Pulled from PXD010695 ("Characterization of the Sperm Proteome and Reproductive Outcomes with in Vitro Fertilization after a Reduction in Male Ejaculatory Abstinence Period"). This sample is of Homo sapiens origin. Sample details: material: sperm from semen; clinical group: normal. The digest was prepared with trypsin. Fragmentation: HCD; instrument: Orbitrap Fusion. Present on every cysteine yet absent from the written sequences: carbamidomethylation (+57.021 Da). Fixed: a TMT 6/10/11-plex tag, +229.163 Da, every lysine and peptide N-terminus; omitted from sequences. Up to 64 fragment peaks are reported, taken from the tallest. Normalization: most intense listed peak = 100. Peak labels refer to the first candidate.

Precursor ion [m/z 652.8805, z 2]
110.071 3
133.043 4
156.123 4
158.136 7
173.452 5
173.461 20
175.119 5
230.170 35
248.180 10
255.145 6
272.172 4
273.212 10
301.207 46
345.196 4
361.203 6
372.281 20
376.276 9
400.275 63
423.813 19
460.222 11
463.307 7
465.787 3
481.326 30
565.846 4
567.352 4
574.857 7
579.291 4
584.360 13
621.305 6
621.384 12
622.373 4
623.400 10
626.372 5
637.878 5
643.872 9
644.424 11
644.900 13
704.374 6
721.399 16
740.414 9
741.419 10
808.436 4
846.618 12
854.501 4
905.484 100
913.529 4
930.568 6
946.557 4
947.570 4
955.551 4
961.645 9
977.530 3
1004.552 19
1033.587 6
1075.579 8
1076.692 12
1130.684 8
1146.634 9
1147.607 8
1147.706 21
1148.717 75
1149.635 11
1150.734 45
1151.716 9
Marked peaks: 175.119 = y1, 272.172 = y2, 721.399 = y7, 361.203 = y7(2+), 808.436 = y8, 905.484 = y9, 1004.552 = y10, 301.207 = b1, 400.275 = b2, 584.360 = b4, 946.557 = b8, 1033.587 = b9, 255.145 = y2-NH3, 704.374 = y7-NH3, 273.212 = a1, 372.281 = a2, 643.872 = precursor-H2O(2+), 230.170 = tag ion
Best candidate: AVPSPPPASPR - confident
Mods: only the fixed ones
Theoretical neutral mass: 1303.7451 Da
Mass error: +1.0 ppm
Cleavages seen: 7 of 10
Source protein: Serine protease HTRA2, mitochondrial (HTRA2, O43464)
Position in protein: 134-144
Specificity: one end was not made by the enzyme
Residues whose order the peaks leave open: P5-A8